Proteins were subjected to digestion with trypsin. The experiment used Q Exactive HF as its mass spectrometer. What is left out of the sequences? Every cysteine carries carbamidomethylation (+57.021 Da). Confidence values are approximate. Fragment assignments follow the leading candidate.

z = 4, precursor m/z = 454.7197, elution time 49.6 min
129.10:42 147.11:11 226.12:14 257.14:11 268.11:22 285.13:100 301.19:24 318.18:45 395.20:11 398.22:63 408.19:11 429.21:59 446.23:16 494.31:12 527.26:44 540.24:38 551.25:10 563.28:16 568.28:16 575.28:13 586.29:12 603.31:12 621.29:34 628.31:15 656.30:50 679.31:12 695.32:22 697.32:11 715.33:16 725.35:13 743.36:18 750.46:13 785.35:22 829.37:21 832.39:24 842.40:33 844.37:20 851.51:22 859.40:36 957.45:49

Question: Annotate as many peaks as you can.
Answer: y(1) 147.11, y(3) 318.18, y(4) 446.23, y(5) 575.28, b(2) 285.13, b(3) 398.22, b(4) 527.26, b(5) 656.30, b(6) 785.35, b(11)++ 621.29, y(1)-H2O 129.10, y(4)-NH3 429.21, y(8)-NH3 829.37, a(2) 257.14, a(5) 628.31

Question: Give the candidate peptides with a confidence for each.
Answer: FHIEEEGKGVDEQGNK [0.99]

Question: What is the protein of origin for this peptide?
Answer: Phosphoglycerate kinase (BN1205_009660, B9QI15, Toxoplasma gondii), residues 125 to 140.

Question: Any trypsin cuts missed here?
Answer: Yes: after K8 (1 in all).